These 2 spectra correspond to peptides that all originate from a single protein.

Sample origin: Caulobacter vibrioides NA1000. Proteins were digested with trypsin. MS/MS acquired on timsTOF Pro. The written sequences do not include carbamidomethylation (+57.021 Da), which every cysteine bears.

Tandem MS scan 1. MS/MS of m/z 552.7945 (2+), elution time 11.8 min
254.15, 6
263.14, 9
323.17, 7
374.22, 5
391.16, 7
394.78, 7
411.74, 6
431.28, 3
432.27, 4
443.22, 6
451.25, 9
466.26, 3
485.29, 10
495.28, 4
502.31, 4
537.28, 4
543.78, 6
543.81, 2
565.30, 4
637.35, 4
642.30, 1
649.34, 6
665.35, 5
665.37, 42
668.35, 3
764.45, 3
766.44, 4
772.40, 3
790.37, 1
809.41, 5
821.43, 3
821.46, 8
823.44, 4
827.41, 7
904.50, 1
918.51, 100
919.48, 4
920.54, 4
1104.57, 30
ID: DAPGVYAQRK
Reliability: confident
Labelled peaks:
918.51,y8
665.37,y5
1104.57,parent
485.29,y4-NH3
451.25,y8-NH3^2+
821.46,y7
543.78,parent-H2O^2+
254.15,int. PGV
495.28,y9^2+
502.31,y4
764.45,y6
431.28,y3

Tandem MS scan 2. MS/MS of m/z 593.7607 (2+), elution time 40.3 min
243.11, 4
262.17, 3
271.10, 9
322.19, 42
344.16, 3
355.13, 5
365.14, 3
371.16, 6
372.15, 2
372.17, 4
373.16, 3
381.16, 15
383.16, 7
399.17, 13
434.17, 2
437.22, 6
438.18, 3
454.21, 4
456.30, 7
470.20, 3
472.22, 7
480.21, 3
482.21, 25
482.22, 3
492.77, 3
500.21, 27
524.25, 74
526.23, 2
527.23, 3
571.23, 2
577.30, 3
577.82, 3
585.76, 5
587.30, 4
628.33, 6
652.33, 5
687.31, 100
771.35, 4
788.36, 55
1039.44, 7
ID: [Gln->pyro-Glu]-QTWTYSDFR
Reliability: confident
Labelled peaks:
687.31,y5
524.25,y4
788.36,y6
322.19,y2
500.21,b4
482.21,b4-H2O
381.16,b3-H2O
399.17,b3
472.22,a4
344.16,y5^2+

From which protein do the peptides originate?
TonB dependent receptor (CCNA_03615, A0A0H3CDK2).

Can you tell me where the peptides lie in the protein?
DAPGVYAQRK (88-97), QTWTYSDFR (558-566).

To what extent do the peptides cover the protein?
19 of 686 residues, which is 3%.